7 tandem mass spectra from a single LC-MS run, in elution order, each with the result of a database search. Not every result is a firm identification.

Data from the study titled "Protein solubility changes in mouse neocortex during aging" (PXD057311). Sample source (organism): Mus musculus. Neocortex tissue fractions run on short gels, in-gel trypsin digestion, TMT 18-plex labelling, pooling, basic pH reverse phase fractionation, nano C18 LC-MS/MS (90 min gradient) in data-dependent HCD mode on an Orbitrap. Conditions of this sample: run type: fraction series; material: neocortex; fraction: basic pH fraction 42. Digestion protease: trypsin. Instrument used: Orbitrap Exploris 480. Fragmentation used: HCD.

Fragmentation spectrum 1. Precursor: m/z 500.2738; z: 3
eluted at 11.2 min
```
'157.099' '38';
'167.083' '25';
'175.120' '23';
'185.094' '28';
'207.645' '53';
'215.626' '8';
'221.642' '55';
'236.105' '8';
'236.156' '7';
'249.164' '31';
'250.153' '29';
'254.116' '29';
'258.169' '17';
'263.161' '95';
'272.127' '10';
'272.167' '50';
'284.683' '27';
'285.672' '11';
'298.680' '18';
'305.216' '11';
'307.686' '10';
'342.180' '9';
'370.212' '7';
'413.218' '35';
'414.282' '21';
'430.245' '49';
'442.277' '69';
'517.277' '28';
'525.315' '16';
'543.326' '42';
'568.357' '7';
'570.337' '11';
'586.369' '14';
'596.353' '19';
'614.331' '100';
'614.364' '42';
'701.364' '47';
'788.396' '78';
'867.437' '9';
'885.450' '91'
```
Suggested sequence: [+304.2071]-HTAPSSPSPGTR [99%]
Peak assignments:
```
'157.099' '38' = int(PS-CO);
'167.083' '25' = int(PS-H2O);
'175.120' '23' = y1;
'185.094' '28' = int(PS);
'207.645' '53' = ?;
'215.626' '8' = y4^2+;
'221.642' '55' = b1^2+;
'236.105' '8' = ?;
'236.156' '7' = ?;
'249.164' '31' = ?;
'250.153' '29' = ?;
'254.116' '29' = int(PSS-H2O);
'258.169' '17' = ?;
'263.161' '95' = b2-H2O^2+;
'272.127' '10' = int(PSS);
'272.167' '50' = b2^2+;
'284.683' '27' = ?;
'285.672' '11' = ?;
'298.680' '18' = b3-H2O^2+;
'305.216' '11' = cleaved tag;
'307.686' '10' = b3^2+;
'342.180' '9' = y7-H2O^2+;
'370.212' '7' = ?;
'413.218' '35' = y4-NH3;
'414.282' '21' = a1;
'430.245' '49' = y4;
'442.277' '69' = b1;
'517.277' '28' = y5;
'525.315' '16' = b2-H2O;
'543.326' '42' = b2;
'568.357' '7' = ?;
'570.337' '11' = ?;
'586.369' '14' = a3;
'596.353' '19' = b3-H2O;
'614.331' '100' = y6;
'614.364' '42' = b3;
'701.364' '47' = y7;
'788.396' '78' = y8;
'867.437' '9' = y9-H2O;
'885.450' '91' = y9
```

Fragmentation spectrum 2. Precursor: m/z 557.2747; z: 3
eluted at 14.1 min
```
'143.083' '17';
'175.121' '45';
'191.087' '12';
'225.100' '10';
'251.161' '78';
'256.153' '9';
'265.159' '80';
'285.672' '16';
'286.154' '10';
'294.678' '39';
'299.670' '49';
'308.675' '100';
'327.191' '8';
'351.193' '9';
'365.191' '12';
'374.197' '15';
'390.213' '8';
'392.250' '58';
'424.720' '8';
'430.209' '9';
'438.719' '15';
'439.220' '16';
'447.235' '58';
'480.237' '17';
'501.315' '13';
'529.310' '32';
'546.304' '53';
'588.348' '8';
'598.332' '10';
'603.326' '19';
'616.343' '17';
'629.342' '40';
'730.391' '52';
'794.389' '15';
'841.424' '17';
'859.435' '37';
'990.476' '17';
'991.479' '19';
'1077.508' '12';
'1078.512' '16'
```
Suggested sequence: [+304.2071]-SHSMETM[+15.9949]VGSQR [99%]
Peak assignments:
```
'143.083' '17' = ?;
'175.121' '45' = y1;
'191.087' '12' = ?;
'225.100' '10' = int(HS);
'251.161' '78' = ?;
'256.153' '9' = b2-H2O^2+;
'265.159' '80' = b2^2+;
'285.672' '16' = ?;
'286.154' '10' = y2-NH3;
'294.678' '39' = ?;
'299.670' '49' = b3-H2O^2+;
'308.675' '100' = b3^2+;
'327.191' '8' = ?;
'351.193' '9' = ?;
'365.191' '12' = b4-H2O^2+;
'374.197' '15' = b4^2+;
'390.213' '8' = y3;
'392.250' '58' = b1;
'424.720' '8' = ?;
'430.209' '9' = y4-NH3;
'438.719' '15' = b5^2+;
'439.220' '16' = b5^2+ isotope;
'447.235' '58' = y4;
'480.237' '17' = b6-H2O^2+;
'501.315' '13' = a2;
'529.310' '32' = b2;
'546.304' '53' = y5;
'588.348' '8' = a3;
'598.332' '10' = b3-H2O;
'603.326' '19' = ?;
'616.343' '17' = b3;
'629.342' '40' = y6-CH4SO;
'730.391' '52' = y7-CH4SO;
'794.389' '15' = y7;
'841.424' '17' = ?;
'859.435' '37' = y8-CH4SO;
'990.476' '17' = y9-CH4SO;
'991.479' '19' = y9-CH4SO isotope;
'1077.508' '12' = y10-CH4SO;
'1078.512' '16' = y10-CH4SO isotope
```

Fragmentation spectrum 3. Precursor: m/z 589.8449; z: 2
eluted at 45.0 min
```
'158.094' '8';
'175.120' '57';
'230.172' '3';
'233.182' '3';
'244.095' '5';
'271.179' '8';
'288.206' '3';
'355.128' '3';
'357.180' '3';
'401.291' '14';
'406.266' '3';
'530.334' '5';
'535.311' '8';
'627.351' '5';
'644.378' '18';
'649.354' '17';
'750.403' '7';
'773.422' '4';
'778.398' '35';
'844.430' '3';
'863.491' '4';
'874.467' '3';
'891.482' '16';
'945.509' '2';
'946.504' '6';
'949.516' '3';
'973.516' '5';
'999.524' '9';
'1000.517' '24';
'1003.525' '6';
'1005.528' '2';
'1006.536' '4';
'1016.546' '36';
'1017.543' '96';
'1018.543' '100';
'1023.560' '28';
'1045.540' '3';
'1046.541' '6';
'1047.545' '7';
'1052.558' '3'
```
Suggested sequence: [+304.2071]-TENELLR [99%]
Peak assignments:
```
'158.094' '8' = y1-NH3;
'175.120' '57' = y1;
'230.172' '3' = ?;
'233.182' '3' = ?;
'244.095' '5' = ?;
'271.179' '8' = y2-NH3;
'288.206' '3' = y2;
'355.128' '3' = ?;
'357.180' '3' = int(NEL);
'401.291' '14' = y3;
'406.266' '3' = b1;
'530.334' '5' = y4;
'535.311' '8' = b2;
'627.351' '5' = y5-NH3;
'644.378' '18' = y5;
'649.354' '17' = b3;
'750.403' '7' = a4;
'773.422' '4' = y6;
'778.398' '35' = b4;
'844.430' '3' = ?;
'863.491' '4' = a5;
'874.467' '3' = ?;
'891.482' '16' = b5;
'945.509' '2' = ?;
'946.504' '6' = ?;
'949.516' '3' = ?;
'973.516' '5' = ?;
'999.524' '9' = ?;
'1000.517' '24' = ?;
'1003.525' '6' = ?;
'1005.528' '2' = ?;
'1006.536' '4' = ?;
'1016.546' '36' = ?;
'1017.543' '96' = ?;
'1018.543' '100' = ?;
'1023.560' '28' = ?;
'1045.540' '3' = ?;
'1046.541' '6' = ?;
'1047.545' '7' = ?;
'1052.558' '3' = ?
```

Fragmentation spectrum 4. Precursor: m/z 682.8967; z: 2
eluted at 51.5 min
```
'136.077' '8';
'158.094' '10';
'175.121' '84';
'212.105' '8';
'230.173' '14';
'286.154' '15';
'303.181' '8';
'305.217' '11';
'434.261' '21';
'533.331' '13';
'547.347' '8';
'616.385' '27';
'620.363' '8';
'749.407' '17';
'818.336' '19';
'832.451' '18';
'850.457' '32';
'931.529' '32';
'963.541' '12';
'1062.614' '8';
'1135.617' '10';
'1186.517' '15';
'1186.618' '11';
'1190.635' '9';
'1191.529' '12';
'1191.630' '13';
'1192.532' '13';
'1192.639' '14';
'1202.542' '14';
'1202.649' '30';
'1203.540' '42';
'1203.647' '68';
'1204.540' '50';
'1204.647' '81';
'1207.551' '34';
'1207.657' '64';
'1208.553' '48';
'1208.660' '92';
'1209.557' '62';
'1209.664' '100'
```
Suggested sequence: [+304.2071]-EVSETLVQR [99%]
Peak assignments:
```
'136.077' '8' = ?;
'158.094' '10' = y1-NH3;
'175.121' '84' = y1;
'212.105' '8' = ?;
'230.173' '14' = ?;
'286.154' '15' = y2-NH3;
'303.181' '8' = y2;
'305.217' '11' = cleaved tag;
'434.261' '21' = b1;
'533.331' '13' = b2;
'547.347' '8' = ?;
'616.385' '27' = y5;
'620.363' '8' = b3;
'749.407' '17' = b4;
'818.336' '19' = ?;
'832.451' '18' = ?;
'850.457' '32' = b5;
'931.529' '32' = y8;
'963.541' '12' = b6;
'1062.614' '8' = b7;
'1135.617' '10' = ?;
'1186.517' '15' = ?;
'1186.618' '11' = ?;
'1190.635' '9' = ?;
'1191.529' '12' = ?;
'1191.630' '13' = ?;
'1192.532' '13' = ?;
'1192.639' '14' = ?;
'1202.542' '14' = ?;
'1202.649' '30' = ?;
'1203.540' '42' = ?;
'1203.647' '68' = ?;
'1204.540' '50' = ?;
'1204.647' '81' = ?;
'1207.551' '34' = ?;
'1207.657' '64' = ?;
'1208.553' '48' = ?;
'1208.660' '92' = ?;
'1209.557' '62' = ?;
'1209.664' '100' = ?
```

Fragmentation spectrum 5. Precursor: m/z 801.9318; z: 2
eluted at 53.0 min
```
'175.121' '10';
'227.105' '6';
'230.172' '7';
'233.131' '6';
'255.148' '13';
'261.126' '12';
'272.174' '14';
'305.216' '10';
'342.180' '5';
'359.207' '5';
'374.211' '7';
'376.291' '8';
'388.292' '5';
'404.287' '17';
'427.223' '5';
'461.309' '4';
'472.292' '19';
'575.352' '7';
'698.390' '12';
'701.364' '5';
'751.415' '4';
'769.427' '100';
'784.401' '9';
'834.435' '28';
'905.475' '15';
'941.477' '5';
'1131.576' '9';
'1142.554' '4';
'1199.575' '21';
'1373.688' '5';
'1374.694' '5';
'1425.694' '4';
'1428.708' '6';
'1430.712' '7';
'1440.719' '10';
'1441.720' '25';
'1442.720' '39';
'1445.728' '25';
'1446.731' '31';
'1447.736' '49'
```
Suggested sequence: [+304.2071]-VGNSGDAPELSPR [99%]
Peak assignments:
```
'175.121' '10' = y1;
'227.105' '6' = int(PE);
'230.172' '7' = ?;
'233.131' '6' = ?;
'255.148' '13' = y2-NH3;
'261.126' '12' = ?;
'272.174' '14' = y2;
'305.216' '10' = cleaved tag;
'342.180' '5' = y3-NH3;
'359.207' '5' = y3;
'374.211' '7' = ?;
'376.291' '8' = a1;
'388.292' '5' = ?;
'404.287' '17' = b1;
'427.223' '5' = int(PELS);
'461.309' '4' = b2;
'472.292' '19' = y4;
'575.352' '7' = b3;
'698.390' '12' = y6;
'701.364' '5' = ?;
'751.415' '4' = y7-H2O;
'769.427' '100' = y7;
'784.401' '9' = ?;
'834.435' '28' = b6;
'905.475' '15' = b7;
'941.477' '5' = y9;
'1131.576' '9' = b9;
'1142.554' '4' = y11;
'1199.575' '21' = y12;
'1373.688' '5' = ?;
'1374.694' '5' = ?;
'1425.694' '4' = ?;
'1428.708' '6' = ?;
'1430.712' '7' = ?;
'1440.719' '10' = ?;
'1441.720' '25' = ?;
'1442.720' '39' = ?;
'1445.728' '25' = ?;
'1446.731' '31' = ?;
'1447.736' '49' = ?
```

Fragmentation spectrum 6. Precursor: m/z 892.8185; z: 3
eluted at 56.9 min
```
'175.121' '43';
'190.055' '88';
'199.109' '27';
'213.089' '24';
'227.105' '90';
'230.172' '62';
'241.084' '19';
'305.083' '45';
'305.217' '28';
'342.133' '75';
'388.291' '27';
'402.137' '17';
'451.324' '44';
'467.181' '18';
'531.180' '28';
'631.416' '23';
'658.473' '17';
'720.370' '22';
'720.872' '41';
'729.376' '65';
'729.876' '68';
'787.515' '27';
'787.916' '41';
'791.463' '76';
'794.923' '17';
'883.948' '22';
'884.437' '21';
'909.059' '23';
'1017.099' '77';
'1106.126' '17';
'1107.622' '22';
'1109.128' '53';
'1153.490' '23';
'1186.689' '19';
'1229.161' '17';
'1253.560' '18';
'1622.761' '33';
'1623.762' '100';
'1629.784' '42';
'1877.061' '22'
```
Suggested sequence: [+42.0106]-M[+15.9949]DPEISEQDEEK[+304.2071]K[+304.2071]K[+304.2071] [99%]
Peak assignments:
```
'175.121' '43' = ?;
'190.055' '88' = b1;
'199.109' '27' = ?;
'213.089' '24' = ?;
'227.105' '90' = ?;
'230.172' '62' = ?;
'241.084' '19' = b2-CH4SO;
'305.083' '45' = b2;
'305.217' '28' = cleaved tag;
'342.133' '75' = int(DPE);
'388.291' '27' = ?;
'402.137' '17' = b3;
'451.324' '44' = y1;
'467.181' '18' = b4-CH4SO;
'531.180' '28' = b4;
'631.416' '23' = ?;
'658.473' '17' = y3^2+;
'720.370' '22' = ?;
'720.872' '41' = ?;
'729.376' '65' = ?;
'729.876' '68' = ?;
'787.515' '27' = y5^2+;
'787.916' '41' = ?;
'791.463' '76' = y12^3+;
'794.923' '17' = ?;
'883.948' '22' = ?;
'884.437' '21' = ?;
'909.059' '23' = y7^2+;
'1017.099' '77' = y9^2+;
'1106.126' '17' = ?;
'1107.622' '22' = ?;
'1109.128' '53' = ?;
'1153.490' '23' = ?;
'1186.689' '19' = y12^2+;
'1229.161' '17' = ?;
'1253.560' '18' = ?;
'1622.761' '33' = ?;
'1623.762' '100' = ?;
'1629.784' '42' = ?;
'1877.061' '22' = ?
```

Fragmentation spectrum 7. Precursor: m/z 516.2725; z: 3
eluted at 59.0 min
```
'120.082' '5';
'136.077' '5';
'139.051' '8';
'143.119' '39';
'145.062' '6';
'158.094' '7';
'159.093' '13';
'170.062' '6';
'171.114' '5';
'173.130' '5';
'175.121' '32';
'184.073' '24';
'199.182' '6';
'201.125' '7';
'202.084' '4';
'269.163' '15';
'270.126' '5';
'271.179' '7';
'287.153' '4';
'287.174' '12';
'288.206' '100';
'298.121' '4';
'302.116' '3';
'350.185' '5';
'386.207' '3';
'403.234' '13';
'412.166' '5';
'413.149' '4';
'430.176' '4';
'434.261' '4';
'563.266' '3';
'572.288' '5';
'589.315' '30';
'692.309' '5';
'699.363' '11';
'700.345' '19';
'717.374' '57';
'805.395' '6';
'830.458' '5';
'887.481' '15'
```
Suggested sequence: [+304.2071]-ELLEEMHGER [50%]
Peak assignments:
```
'120.082' '5' = ?;
'136.077' '5' = ?;
'139.051' '8' = ?;
'143.119' '39' = ?;
'145.062' '6' = ?;
'158.094' '7' = y1-NH3;
'159.093' '13' = ?;
'170.062' '6' = ?;
'171.114' '5' = ?;
'173.130' '5' = ?;
'175.121' '32' = y1;
'184.073' '24' = ?;
'199.182' '6' = ?;
'201.125' '7' = ?;
'202.084' '4' = ?;
'269.163' '15' = ?;
'270.126' '5' = ?;
'271.179' '7' = ?;
'287.153' '4' = ?;
'287.174' '12' = ?;
'288.206' '100' = ?;
'298.121' '4' = ?;
'302.116' '3' = ?;
'350.185' '5' = ?;
'386.207' '3' = ?;
'403.234' '13' = ?;
'412.166' '5' = ?;
'413.149' '4' = ?;
'430.176' '4' = ?;
'434.261' '4' = b1;
'563.266' '3' = ?;
'572.288' '5' = ?;
'589.315' '30' = ?;
'692.309' '5' = ?;
'699.363' '11' = ?;
'700.345' '19' = ?;
'717.374' '57' = ?;
'805.395' '6' = ?;
'830.458' '5' = ?;
'887.481' '15' = ?
```